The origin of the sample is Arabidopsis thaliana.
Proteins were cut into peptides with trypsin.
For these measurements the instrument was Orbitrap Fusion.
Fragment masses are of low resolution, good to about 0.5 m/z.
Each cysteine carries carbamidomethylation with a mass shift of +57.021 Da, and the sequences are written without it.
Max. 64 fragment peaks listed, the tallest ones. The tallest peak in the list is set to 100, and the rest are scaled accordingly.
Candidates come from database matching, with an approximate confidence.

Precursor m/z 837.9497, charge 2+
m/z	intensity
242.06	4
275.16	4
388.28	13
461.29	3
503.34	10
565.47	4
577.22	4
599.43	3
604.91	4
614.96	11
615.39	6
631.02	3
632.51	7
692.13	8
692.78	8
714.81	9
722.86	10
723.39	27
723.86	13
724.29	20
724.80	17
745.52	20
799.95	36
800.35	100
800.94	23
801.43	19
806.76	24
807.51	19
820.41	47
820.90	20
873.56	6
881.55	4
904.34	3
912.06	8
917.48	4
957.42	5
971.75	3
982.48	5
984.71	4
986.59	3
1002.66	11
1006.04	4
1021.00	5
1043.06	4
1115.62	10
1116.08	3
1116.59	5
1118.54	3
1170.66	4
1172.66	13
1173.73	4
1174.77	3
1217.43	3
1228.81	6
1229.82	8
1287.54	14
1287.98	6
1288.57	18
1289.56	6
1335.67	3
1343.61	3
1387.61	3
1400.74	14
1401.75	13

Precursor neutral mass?
1673.885 Da = 2 × (m/z − 1.00728).

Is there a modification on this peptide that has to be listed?
No, none.

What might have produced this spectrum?
TETDLNQKLEDIKK (99%)

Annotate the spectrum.
275.16 y2
388.28 y3
503.34 y4
632.51 y5
745.52 y6
873.56 y7
1115.62 y9
1228.81 y10
614.96 y10++
723.39 y12++
1172.66 b10
1287.54 b11
1400.74 b12
615.39 y5-NH3
1173.73 b10 isotope
1401.75 b12 isotope

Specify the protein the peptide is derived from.
COP1-interactive protein 1 (CIP1, F4JZY1), residues 211 to 224 (not unique: other genes encoding it, 4).